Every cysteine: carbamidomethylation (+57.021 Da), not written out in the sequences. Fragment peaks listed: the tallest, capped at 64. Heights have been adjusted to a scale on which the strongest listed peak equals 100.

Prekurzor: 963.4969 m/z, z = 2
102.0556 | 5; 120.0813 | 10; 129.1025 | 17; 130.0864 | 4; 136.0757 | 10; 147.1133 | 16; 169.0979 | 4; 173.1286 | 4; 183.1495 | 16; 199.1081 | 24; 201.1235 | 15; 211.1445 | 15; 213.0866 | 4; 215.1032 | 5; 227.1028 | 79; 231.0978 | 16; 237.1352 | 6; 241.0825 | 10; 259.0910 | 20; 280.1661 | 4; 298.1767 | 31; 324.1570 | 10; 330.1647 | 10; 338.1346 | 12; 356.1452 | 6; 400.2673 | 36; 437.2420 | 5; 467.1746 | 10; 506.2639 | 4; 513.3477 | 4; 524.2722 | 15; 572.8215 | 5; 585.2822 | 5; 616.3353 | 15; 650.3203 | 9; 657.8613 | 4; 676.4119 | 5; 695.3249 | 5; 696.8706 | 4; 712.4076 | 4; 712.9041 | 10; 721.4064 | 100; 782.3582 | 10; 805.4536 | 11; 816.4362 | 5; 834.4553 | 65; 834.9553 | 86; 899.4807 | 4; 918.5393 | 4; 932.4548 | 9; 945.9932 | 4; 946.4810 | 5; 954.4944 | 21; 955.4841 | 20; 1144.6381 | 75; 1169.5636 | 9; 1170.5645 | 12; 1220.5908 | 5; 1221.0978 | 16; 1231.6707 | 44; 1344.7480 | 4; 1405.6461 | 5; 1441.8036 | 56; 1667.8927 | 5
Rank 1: EEPEPLSPELEYIPRK
Estimated confidence: almost certain, 99%
Other candidates: none found
Modifications: none
Elemental formula: C87H136N20O29
Theoretical neutral mass: 1924.9782 Da
Bond coverage: 12 of 15
From protein: Probable thioesterase PNKD (PNKD, Q8N490)
Species: Homo sapiens
Order not fixed by the main ion series: P8-E9, P14-R15
Matched peaks: 102.0556 a1+ | 129.1025 y1-H2O+ | 130.0864 y1-NH3+ | 136.0757 imm Y | 147.1133 y1+ | 173.1286 int LS-CO | 183.1495 int PL-CO | 199.1081 int EP-CO | 201.1235 int LS | 211.1445 int PL | 227.1028 int EP | 231.0978 a2+ | 241.0825 b2-H2O+ | 259.0910 b2+ | 280.1661 int PLS-H2O | 298.1767 int PLS | 324.1570 int PEP | 338.1346 b3-H2O+ | 356.1452 b3+ | 400.2673 y3+ | 437.2420 int PEPL | 467.1746 b4-H2O+ | 513.3477 y4+ | 524.2722 int PEPLS | 572.8215 y9++ | 616.3353 y10++ | 676.4119 y5+ | 695.3249 b6+ | 712.4076 y12-H2O++ | 721.4064 y12++ | 782.3582 b7+ | 805.4536 y6+ | 834.4553 y14++ | 834.9553 y14++ isotope | 918.5393 y7+ | 954.4944 p-H2O++ | 1144.6381 y9+ | 1231.6707 y10+ | 1344.7480 y11+ | 1441.8036 y12+ | 1667.8927 y14+

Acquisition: Taxon: Homo sapiens. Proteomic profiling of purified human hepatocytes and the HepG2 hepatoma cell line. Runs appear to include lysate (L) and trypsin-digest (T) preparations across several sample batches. The digest was prepared with trypsin. Fragmented using HCD.